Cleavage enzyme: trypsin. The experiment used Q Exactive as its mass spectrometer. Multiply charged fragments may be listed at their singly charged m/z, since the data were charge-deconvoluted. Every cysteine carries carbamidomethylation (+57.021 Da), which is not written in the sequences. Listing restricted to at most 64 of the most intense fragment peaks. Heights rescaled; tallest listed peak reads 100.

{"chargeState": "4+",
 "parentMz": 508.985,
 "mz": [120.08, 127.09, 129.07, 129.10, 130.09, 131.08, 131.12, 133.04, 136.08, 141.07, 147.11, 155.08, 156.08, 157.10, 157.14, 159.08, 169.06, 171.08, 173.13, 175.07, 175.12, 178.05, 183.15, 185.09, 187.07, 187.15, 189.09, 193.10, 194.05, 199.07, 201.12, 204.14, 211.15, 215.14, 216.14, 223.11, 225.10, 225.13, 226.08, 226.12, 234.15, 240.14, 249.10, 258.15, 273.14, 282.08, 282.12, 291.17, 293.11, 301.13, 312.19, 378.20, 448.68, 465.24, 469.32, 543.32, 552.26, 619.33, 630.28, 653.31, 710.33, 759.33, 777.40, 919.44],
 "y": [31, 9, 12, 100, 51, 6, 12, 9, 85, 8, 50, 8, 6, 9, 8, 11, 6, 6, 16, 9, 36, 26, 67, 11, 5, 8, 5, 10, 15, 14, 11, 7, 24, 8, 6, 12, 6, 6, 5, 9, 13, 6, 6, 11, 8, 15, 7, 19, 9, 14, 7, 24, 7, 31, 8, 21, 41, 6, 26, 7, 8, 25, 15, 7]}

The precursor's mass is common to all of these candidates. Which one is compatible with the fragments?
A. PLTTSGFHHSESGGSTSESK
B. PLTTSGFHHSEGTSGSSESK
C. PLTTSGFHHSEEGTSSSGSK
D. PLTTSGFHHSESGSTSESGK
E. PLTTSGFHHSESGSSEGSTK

The answer is C, PLTTSGFHHSEEGTSSSGSK.

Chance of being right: 99%
What each peak is: y1 147.11, y2 234.15, y3 291.17, y4 378.20, y5 465.24, y6 552.26, y7 653.31, y8 710.33, b2 211.15, b3 312.19, y1-H2O 129.10, y1-NH3 130.09, y2-H2O 216.14, a2 183.15, immonium F 120.08